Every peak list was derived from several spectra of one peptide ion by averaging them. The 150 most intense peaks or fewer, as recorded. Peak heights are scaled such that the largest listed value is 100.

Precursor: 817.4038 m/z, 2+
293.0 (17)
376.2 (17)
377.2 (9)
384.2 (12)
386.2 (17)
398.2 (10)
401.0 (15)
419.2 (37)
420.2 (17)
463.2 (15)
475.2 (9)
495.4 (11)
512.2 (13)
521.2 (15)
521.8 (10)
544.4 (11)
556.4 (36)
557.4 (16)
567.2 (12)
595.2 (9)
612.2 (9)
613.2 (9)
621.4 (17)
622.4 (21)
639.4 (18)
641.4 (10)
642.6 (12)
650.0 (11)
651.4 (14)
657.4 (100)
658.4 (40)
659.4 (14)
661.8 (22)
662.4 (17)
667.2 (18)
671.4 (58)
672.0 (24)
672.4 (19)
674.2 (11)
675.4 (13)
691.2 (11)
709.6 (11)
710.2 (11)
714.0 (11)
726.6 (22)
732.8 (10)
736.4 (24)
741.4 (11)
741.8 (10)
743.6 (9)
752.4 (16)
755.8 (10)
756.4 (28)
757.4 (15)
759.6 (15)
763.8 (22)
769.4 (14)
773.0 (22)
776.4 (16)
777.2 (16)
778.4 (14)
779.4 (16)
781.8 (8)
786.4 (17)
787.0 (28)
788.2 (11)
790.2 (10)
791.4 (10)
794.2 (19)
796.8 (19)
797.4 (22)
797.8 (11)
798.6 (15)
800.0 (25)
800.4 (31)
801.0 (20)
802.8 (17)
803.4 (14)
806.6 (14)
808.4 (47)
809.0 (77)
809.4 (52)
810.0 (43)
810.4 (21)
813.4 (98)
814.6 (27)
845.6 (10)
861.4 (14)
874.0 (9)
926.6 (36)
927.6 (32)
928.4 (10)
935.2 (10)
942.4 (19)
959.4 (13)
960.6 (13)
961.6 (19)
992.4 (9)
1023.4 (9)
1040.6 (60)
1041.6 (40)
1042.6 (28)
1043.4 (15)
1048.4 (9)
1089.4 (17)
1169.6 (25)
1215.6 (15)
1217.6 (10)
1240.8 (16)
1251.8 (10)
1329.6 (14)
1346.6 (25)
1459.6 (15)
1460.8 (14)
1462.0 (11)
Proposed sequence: YETAENLGVTHMLR - 0.99
PTMs: none | Matched intensity: 36% | Bond coverage: 11 of 13 | Residues the ladder does not order: Y1-E2, T3-A4
Fragment annotation:
419.2: y3
556.4: y4
657.4: y5
756.4: y6
813.4: y7
926.6: y8
1040.6: y9
1169.6: y10
671.4: y12 2+
293.0: b2
1215.6: b11
1346.6: b12
1459.6: b13
376.2: b3-H2O
691.2: b6-NH3
803.4: b7-H2O
861.4: b8-NH3
959.4: b9-H2O
1329.6: b12-NH3
808.4: p-H2O 2+
557.4: y4 M+1
658.4: y5 M+1
757.4: y6 M+1
814.6: y7 M+1
1041.6: y9 M+1

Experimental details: Source species: Danio rerio. Fragmentation used: CID. Low-resolution MS/MS; allow 0.5 m/z on fragment masses.